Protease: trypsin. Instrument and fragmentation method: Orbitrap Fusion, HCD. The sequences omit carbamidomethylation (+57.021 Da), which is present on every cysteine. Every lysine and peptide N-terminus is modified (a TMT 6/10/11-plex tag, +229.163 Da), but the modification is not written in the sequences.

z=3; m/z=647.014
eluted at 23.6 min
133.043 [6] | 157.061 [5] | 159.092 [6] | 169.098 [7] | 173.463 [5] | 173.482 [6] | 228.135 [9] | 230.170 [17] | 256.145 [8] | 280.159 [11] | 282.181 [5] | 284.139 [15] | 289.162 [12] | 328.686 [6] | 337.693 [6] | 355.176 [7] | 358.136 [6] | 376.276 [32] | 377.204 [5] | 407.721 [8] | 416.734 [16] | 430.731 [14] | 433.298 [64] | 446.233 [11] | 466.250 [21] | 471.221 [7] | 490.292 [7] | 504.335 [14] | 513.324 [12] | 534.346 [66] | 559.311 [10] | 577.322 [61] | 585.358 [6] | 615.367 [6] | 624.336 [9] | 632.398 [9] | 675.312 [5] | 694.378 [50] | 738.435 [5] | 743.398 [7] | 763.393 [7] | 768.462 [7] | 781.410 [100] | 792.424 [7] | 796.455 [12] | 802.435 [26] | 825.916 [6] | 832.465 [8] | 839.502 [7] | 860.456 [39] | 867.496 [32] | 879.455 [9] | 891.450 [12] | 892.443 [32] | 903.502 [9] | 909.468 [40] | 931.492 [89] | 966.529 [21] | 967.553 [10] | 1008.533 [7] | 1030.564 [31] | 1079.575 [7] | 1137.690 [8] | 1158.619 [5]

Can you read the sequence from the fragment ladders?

The precursor m/z of 647.014 at charge 3+ translates to a neutral mass of 1938.020 Da.

The y ladder begins at 19.018 (water plus a proton) and is read from the C-terminus:
y1 376.276: +357.258 = K(+229.16)
y2 433.298: +57.022 = G
y3 534.346: +101.048 = T
y4 694.378: +160.032 = C(+57.02)
y5 781.410: +87.032 = S
y6 909.468: +128.058 = Q
y7 1008.533: +99.065 = V
y8 1079.575: +71.042 = A
Gap from the last y ion to MH+: 859.45 = a gap, not read here

b ions, from the N-terminus, starting at a proton (1.007):
b1 377.204: +376.197 = M(+15.99) with the terminal +229.16
b2 490.292: +113.088 = L/I
b3 577.322: +87.030 = S
b5 860.456: +283.134 = a gap consistent with P + W
b6 931.492: +71.036 = A
b7 1030.564: +99.072 = V
b8 1158.619: +128.055 = Q

Combined: M[Oxidation]LS[283.134 Da]AVQSCTGK. These steps give only the mass of each gap. L stands for leucine or isoleucine, which have the same mass.

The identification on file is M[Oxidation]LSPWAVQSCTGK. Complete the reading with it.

PW accounts for the 283.134 gap (calc. 283.132).
The whole peptide comes to 1938.011 Da, against 1938.020 measured.

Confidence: very high
Ion assignments:
- y1, 376.276
- y2, 433.298
- y3, 534.346
- y4, 694.378
- y5, 781.410
- y6, 909.468
- y7, 1008.533
- y8, 1079.575
- b1, 377.204
- b2, 490.292
- b3, 577.322
- b5, 860.456
- b6, 931.492
- b7, 1030.564
- b8, 1158.619
- y5-H2O, 763.393
- y6-H2O, 891.450
- y6-NH3, 892.443
- y6-H2O 2+, 446.233
- b3-CH4SO, 513.324
- b3-H2O, 559.311
- b5-CH4SO, 796.455
- b6-CH4SO, 867.496
- a5, 832.465
- a6, 903.502
- internal VQ, 228.135
- internal PW-CO, 256.145
- internal PW, 284.139
- internal PWA, 355.176
- imm. C(cam), 133.043
- imm. W, 159.092
- tag ion, 230.170